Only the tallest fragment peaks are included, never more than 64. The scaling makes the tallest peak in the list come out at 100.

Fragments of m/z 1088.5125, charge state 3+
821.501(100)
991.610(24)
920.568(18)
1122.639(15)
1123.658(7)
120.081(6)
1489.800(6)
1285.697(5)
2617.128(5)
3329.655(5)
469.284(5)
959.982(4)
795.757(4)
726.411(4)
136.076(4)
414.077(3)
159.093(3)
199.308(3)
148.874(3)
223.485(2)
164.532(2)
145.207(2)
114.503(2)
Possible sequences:
- EDDFDWNPADRDNAIGFYMAVPALAGHKK, probability 90%
Molecular formula: C146H211N39O45S
Calculated monoisotopic mass: 3262.5142 Da
Precursor error: +0.5 ppm
Share of listed intensity explained: 80%
Bonds covered: 7 of 28
Neutral mass: 3262.516 Da
Stretches of unproven order: E1-I15, G16-F17, P22-A25, G26-K29
Annotated peaks: 120.081 imm(F) | 136.076 imm(Y) | 159.093 imm(W) | 469.284 y4 | 821.501 y8 | 920.568 y9 | 991.610 y10 | 1122.639 y11 | 1285.697 y12 | 1489.800 y14

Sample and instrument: This sample is of Homo sapiens origin. Digestion of the proteins employed trypsin. Fragmentation: HCD.